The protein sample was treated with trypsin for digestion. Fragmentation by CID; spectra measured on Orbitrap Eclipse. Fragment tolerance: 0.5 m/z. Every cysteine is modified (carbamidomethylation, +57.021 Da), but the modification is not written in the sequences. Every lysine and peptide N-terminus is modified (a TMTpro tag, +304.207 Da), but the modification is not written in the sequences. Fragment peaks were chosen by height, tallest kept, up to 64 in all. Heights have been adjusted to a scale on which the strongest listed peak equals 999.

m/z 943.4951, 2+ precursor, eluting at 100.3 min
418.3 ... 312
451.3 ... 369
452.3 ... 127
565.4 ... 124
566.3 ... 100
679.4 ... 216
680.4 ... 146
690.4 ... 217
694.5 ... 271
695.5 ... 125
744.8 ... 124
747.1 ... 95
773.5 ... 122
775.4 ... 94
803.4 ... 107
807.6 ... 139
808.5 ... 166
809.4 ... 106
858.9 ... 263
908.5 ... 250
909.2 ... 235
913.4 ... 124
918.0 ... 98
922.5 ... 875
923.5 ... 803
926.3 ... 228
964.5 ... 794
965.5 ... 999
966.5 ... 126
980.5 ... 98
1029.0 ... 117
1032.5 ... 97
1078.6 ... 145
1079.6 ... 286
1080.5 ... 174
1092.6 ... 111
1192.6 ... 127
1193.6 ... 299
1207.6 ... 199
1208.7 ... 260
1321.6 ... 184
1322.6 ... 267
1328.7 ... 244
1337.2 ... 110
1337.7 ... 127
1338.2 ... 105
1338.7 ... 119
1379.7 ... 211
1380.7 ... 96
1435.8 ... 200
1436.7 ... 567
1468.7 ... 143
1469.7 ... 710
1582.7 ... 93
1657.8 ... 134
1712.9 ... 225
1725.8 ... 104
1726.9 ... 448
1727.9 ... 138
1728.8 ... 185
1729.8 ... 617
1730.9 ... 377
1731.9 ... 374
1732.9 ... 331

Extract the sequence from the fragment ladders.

The precursor sits at m/z 943.4951 with charge 2+, so the neutral mass is 1884.976 Da.

y ions: C-terminus first, starting mass water plus a proton (19.018):
y? 451.3: +432.3 = possibly K(+304.21)
y? 566.3: +115.0 = D
y? 679.4: +113.1 = L/I
y? 808.5: +129.1 = E
y? 964.5: +156.0 = maybe R, or G + V; order not shown
y? 1079.6: +115.1 = D
y? 1192.6: +113.0 = L/I
y? 1321.6: +129.0 = E
y? 1468.7: +147.1 = F
Delta (MH+ - last y): 417.3 = L/I with the terminal +304.21

Reading from the N-terminal end, the b series starts at a proton (1.007):
b1 418.3: +417.3 = L/I with the terminal +304.21
b2 565.4: +147.1 = F
b3 694.5: +129.1 = E
b4 807.6: +113.1 = L/I
b5 922.5: +114.9 = D
b? 1078.6: +156.1 = maybe R, or G + V; order not shown
b? 1207.6: +129.0 = E
b? 1435.8: +228.2 = maybe D + L/I, or E + V, or M + P, or N + N; order not shown
Gap between the last b ion and the whole peptide (MH+, less water): 432.2 = possibly K(+304.21)

These singly charged ions give only part of the sequence: LFELD[156.1]ELD[432.3]. L = Leu or Ile.

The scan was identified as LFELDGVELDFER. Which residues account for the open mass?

The gap of 156.1 is GV, calculated 156.090.
The gap of 432.3 is FER, calculated 432.212.
The whole peptide comes to 1884.979 Da, against 1884.976 measured.

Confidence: 99%
Identified fragments:
| m/z | ion |
|---|---|
| 418.3 | b(1) |
| 451.3 | y(3) |
| 452.3 | y(3) isotope |
| 565.4 | b(2) |
| 566.3 | y(4) |
| 679.4 | y(5) |
| 694.5 | b(3) |
| 695.5 | b(3) isotope |
| 807.6 | b(4) |
| 808.5 | y(6) |
| 809.4 | y(6) isotope |
| 922.5 | b(5) |
| 964.5 | y(8) |
| 1078.6 | b(7) |
| 1079.6 | y(9) |
| 1080.5 | y(9) isotope |
| 1192.6 | y(10) |
| 1207.6 | b(8) |
| 1321.6 | y(11) |
| 1435.8 | b(10) |
| 1468.7 | y(12) |